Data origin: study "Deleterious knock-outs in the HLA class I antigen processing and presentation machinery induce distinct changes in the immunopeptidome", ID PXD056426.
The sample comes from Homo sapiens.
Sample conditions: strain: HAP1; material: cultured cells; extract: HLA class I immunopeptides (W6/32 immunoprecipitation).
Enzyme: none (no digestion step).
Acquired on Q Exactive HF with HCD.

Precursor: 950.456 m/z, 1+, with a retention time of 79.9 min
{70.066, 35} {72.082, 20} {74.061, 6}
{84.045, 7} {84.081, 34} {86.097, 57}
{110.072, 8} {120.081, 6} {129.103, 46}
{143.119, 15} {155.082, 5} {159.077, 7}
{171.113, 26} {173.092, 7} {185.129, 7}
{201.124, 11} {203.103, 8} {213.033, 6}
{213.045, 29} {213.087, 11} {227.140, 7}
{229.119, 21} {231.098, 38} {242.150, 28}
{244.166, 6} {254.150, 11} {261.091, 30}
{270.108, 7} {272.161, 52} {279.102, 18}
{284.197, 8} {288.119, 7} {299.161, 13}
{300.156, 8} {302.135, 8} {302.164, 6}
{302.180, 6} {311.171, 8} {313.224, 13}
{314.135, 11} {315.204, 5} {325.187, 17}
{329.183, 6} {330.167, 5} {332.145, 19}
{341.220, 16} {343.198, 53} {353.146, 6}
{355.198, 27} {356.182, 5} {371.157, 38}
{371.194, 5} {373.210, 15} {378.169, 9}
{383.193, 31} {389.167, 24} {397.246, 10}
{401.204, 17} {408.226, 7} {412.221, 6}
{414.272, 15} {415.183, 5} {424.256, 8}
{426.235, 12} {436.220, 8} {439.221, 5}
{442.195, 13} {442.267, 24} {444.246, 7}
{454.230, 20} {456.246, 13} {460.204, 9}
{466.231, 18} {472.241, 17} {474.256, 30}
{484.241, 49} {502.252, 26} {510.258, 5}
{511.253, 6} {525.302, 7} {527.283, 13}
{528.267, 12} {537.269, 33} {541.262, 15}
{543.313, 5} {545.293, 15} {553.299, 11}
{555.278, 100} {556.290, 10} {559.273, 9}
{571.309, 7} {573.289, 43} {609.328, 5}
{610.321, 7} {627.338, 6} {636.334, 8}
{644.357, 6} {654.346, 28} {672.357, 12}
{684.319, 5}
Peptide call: TETGLAVEM (probable) or TETGIAVEM (outside chance)
The sequence fits with Ile and with Leu.
PTMs: none
Share of listed intensity explained: 48%
Labelled peaks for the first candidate:
- immonium V, 72.082
- a(1), 74.061
- immonium E-H2O, 84.045
- immonium L/I, 86.097
- a(2), 203.103
- b(2), 231.098
- internal GLA, 242.150
- internal TGL-H2O, 254.150
- y(2)-H2O, 261.091
- internal ETG-H2O, 270.108
- internal TGL, 272.161
- y(2), 279.102
- internal LAV, 284.197
- internal ETG, 288.119
- internal AVE, 300.156
- b(3), 332.145
- internal GLAV, 341.220
- internal TGLA, 343.198
- b(4)-H2O, 371.157
- y(3), 378.169
- b(4), 389.167
- internal ETGL, 401.204
- a(5), 474.256
- b(5)-H2O, 484.241
- b(5), 502.252
- a(6), 545.293
- b(6)-H2O, 555.278
- b(6), 573.289
- b(7)-H2O, 654.346
- b(7), 672.357